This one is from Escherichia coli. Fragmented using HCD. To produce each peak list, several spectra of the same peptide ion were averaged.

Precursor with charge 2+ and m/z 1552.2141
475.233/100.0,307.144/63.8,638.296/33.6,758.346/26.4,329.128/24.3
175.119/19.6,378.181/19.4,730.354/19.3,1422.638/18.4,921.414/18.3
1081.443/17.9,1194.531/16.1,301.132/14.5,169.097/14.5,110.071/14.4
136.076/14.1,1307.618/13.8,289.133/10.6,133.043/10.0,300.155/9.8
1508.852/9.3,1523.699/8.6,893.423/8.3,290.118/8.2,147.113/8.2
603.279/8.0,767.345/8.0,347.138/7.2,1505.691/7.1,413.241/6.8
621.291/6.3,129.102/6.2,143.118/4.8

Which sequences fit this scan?
  VAYDTAHYC[+57.0215]LLDTLGC[+57.0215]GLEALEYPAC[+57.0215]K, probability 0.99

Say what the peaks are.
475.233 = y4; 307.144 = y2; 638.296 = y5; 758.346 = b7; 329.128 = int(PAC[+57.0215]); 378.181 = y3; 730.354 = a7; 1422.638 = b12; 921.414 = b8; 1081.443 = b9; 1194.531 = b10; 301.132 = int(HY); 169.097 = int(PA); 110.071 = immonium H; 136.076 = immonium Y; 1307.618 = b11; 289.133 = y2-H2O; 133.043 = immonium C(cam); 300.155 = int(GLE); 1523.699 = b13; 893.423 = a8; 290.118 = y2-NH3; 147.113 = y1; 603.279 = b6-H2O; 767.345 = y6; 1505.691 = b13-H2O; 621.291 = b6; 129.102 = y1-H2O; 143.118 = a2

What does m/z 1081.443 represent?
m/z 1081.443 is assigned as b9, that is, the first 9 residues (VAYDTAHYC), charge 1+.